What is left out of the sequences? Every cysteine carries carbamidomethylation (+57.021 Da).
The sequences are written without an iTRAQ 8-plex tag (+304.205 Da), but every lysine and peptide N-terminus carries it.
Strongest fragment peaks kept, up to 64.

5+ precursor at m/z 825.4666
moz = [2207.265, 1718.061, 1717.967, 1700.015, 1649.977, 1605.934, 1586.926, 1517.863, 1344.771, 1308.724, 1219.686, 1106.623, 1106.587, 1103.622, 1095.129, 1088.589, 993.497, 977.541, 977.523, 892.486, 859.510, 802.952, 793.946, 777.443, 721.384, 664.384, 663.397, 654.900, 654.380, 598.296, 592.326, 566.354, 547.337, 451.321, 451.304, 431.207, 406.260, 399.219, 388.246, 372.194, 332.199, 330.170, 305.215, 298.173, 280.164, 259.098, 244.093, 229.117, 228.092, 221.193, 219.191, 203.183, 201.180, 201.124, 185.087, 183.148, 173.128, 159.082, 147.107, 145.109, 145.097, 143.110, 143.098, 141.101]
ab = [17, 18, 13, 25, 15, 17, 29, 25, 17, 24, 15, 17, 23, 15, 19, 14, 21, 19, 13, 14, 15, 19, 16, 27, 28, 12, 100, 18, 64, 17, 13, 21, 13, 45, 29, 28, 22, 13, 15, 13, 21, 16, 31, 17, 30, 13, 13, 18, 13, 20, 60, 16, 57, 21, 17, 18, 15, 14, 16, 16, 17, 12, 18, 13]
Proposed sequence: TWEGPKPISIVGSTGSIGTQTLDIVAENPDK [90%]
Modifications: only the fixed ones; Formula: C162[13C]21H300N45[15N]3O58; Monoisotopic mass: 4122.2617 Da; Precursor mass error: +8.5 ppm; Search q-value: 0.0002; Order taken from the database: W2-E3, G4-K6, P7-S9, V11-S16, I17-V25, A26-E27
Ions assigned: 451.32 is y1, 566.35 is y2, 663.40 is y3, 332.20 is y3++, 777.44 is y4, 977.52 is y6, 406.26 is b1, 721.38 is b3, 654.38 is b6++, 802.95 is b9++, 859.51 is b10++, 1103.62 is b16++, 1586.93 is b9-H2O, 793.95 is b9-H2O++, 1700.02 is b10-H2O, 305.22 is intact tag

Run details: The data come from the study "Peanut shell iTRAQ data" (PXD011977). Biological source: Arachis hypogaea. Recorded for this sample: run type: fraction series; material: shell; extract: high-pH reversed-phase peptide fraction; itraq channels: mixed treatment conditions. For digestion, trypsin was used. Measured on TripleTOF 5600.